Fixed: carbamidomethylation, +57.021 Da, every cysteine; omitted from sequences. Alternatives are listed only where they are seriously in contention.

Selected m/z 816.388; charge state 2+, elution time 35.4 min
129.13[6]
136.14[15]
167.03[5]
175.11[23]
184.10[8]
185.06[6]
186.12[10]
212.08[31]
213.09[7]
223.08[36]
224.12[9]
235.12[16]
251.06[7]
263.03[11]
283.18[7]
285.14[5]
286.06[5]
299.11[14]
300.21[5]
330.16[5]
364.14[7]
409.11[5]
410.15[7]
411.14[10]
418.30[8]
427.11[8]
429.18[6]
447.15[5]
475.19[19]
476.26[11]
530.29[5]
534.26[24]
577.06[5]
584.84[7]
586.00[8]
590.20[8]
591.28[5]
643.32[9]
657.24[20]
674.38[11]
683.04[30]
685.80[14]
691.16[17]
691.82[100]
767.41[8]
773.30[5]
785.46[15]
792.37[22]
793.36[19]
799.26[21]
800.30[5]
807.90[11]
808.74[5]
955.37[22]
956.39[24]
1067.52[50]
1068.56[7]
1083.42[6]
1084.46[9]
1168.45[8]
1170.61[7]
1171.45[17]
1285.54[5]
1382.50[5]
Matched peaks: 136.14 imm Y, 175.11 y1, 223.08 a2, 251.06 b2, 285.14 y2-H2O, 286.06 y2-NH3, 330.16 b3-H2O, 475.19 y4, 586.00 y10²⁺, 590.20 y5, 674.38 y6-NH3, 691.16 y6, 691.82 y12²⁺, 792.37 y7, 955.37 y8, 1083.42 y9, 1170.61 y10
Call: SYPNSQYTTDATKR - 99%
Modifications: none
Elemental formula: C69H106N20O26
Calculated monoisotopic mass: 1630.7587 Da
Explained intensity: 37%
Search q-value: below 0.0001
Observed mass: 1630.761 Da
Stretches of unproven order: S1-Y2, P3-N4, A11-K13

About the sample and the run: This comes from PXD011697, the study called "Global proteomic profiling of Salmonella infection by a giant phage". Sample species: Salmonella phage SPN3US. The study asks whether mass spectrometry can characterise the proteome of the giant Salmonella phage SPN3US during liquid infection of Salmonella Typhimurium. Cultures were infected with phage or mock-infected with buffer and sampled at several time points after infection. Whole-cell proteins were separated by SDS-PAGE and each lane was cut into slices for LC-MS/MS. Recorded for this sample: material: cells; medium: M9CA medium with glucose. The protein sample was treated with trypsin for digestion. MS/MS acquired on Orbitrap Fusion Lumos. Fragments were measured at unit resolution, so match them within 0.5 m/z.